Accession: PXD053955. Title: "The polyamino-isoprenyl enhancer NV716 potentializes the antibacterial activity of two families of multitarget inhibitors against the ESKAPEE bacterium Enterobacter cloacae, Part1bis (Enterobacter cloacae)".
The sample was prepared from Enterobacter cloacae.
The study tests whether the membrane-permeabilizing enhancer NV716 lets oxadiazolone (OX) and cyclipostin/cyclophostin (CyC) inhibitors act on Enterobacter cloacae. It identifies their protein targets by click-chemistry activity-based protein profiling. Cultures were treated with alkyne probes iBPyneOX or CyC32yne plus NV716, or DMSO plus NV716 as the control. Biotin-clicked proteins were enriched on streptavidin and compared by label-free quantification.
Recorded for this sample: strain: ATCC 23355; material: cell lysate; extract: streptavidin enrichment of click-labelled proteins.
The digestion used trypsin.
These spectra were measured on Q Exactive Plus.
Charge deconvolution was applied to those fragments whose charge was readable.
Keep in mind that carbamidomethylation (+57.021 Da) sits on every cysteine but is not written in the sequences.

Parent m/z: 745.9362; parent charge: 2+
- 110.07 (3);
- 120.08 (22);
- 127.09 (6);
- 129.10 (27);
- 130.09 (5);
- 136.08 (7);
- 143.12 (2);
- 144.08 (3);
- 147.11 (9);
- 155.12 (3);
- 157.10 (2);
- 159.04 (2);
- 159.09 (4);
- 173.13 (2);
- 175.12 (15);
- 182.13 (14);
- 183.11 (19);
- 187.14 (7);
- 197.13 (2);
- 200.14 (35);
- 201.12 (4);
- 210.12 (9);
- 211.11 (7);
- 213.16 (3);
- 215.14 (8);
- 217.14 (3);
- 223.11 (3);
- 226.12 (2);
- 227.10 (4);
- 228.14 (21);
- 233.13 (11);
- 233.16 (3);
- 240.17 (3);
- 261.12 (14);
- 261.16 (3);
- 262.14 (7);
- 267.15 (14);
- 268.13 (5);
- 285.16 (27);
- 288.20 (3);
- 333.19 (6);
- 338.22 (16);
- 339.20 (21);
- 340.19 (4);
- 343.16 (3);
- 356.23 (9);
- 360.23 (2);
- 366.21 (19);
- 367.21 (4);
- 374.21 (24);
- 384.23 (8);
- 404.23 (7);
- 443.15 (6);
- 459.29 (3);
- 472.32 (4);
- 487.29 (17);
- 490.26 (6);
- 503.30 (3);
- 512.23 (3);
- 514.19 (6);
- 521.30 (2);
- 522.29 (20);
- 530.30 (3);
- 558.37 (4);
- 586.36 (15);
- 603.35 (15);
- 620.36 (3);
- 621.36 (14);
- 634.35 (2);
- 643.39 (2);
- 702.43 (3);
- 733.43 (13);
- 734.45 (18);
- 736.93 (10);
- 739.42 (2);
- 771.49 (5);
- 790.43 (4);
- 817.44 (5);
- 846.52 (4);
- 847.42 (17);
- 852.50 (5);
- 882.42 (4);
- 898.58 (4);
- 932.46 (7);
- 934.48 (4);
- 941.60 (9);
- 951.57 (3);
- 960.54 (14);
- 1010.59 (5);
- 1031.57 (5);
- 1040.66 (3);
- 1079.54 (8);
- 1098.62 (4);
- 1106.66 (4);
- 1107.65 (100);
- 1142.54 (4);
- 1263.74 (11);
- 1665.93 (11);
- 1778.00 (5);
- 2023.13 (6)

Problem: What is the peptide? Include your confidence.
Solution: QVGVPYIIVFLN[+0.9840]K (0.98)

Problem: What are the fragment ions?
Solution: 147.11 [y1], 262.14 [y2], 522.29 [y4], 621.36 [y5], 734.45 [y6], 1010.59 [y8], 1107.65 [y9], 1263.74 [y11], 228.14 [b2], 285.16 [b3], 384.23 [b4], 129.10 [y1-H2O], 130.09 [y1-NH3], 210.12 [b2-H2O], 211.11 [b2-NH3], 267.15 [b3-H2O], 268.13 [b3-NH3], 366.21 [b4-H2O], 739.42 [b7-H2O], 852.50 [b8-H2O], 951.57 [b9-H2O], 200.14 [a2], 356.23 [a4], 736.93 [prec-H2O(2+)], 157.10 [int VG], 197.13 [int VP], 213.16 [int IV], 233.13 [int PY-CO], 233.16 [int FL-CO], 261.12 [int PY], 261.16 [int FL], 360.23 [int IVF], 374.21 [int PYI], 487.29 [int PYII], 586.36 [int PYIIV], 733.43 [int PYIIVF], 120.08 [imm. F], 136.08 [imm. Y]